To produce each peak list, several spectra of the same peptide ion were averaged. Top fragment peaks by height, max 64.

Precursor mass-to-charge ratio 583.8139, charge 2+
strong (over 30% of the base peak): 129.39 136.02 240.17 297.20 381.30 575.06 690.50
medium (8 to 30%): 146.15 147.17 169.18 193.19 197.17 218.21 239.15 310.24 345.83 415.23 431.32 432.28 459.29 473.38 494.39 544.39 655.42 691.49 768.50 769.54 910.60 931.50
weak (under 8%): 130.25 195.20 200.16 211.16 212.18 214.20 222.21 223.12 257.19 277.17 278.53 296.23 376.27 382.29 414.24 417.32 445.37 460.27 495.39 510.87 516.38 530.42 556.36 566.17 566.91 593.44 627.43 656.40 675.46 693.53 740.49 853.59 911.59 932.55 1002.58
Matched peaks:
147.17 y1 +K
218.21 y2 +A
381.30 y3 +Y
494.39 y4 +I
593.44 y5 +V
690.50 y6 +P
345.83 y6++
853.59 y7 +Y
910.60 y8 +G
257.19 b2 +QQ
200.16 y2-H2O
239.15 b2-H2O
240.17 b2-NH3
296.23 b3-H2O
459.29 b4-H2O
556.36 b5-H2O
655.42 b6-H2O
768.50 b7-H2O
931.50 b8-H2O
1002.58 b9-H2O
297.20 b3-NH3 or y5++
575.06 precursor-H2O++
136.02 Imm-Y
382.29 y3 13C
495.39 y4 13C
691.49 y6 13C
769.54 b7-H2O 13C
911.59 y8 13C
Call: QQGYPVIYAK
ID confidence: 99%
Other possibilities: n/a
PTMs: none; Intensity explained: 69%; Backbone bonds with an ion: 8 of 9

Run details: Taxon: Zea mays. Peptides were fragmented with HCD. Fragment m/z values are accurate only to about 0.5.